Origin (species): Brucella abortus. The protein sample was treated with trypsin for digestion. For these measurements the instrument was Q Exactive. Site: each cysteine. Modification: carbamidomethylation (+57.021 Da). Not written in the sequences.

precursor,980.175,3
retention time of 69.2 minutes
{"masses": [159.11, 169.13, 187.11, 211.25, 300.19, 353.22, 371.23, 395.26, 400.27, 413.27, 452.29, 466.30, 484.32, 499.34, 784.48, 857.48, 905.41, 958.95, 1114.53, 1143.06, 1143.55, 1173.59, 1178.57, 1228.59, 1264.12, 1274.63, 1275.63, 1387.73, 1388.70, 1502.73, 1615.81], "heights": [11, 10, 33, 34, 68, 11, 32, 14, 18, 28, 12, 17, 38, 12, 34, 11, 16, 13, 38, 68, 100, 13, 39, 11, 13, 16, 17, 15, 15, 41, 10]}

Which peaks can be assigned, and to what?
a2 = 159.11 | b2 = 187.11 | b3 = 300.19 | b4-H2O = 395.26 | y3 = 400.27 | b4 = 413.27 | b5-H2O = 466.30 | b5 = 484.32 | y4 = 499.34 | y6 = 784.48 | y16++ = 958.95 | y19++ = 1114.53 | y20++ = 1143.06 | y9 = 1173.59 | y21++ = 1178.57 | y10 = 1274.63 | y10 isotope = 1275.63 | y11 = 1387.73 | y12 = 1502.73 | y13 = 1615.81

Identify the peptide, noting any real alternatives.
{"SVILAVAGPVDGDEIDLTNCDWVVRPK": "confident"}

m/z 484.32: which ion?
That's b5 at m/z 484.32, in other words the first 5 residues (SVILA), charge 1+.

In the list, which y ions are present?
y3, y4, y6, y9, y10, y11, y12, y13, y16, y19, y20 and y21.

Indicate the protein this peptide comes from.
Glucokinase (glk, P0CB37), residues 69 to 95.

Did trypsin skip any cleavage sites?
None were missed.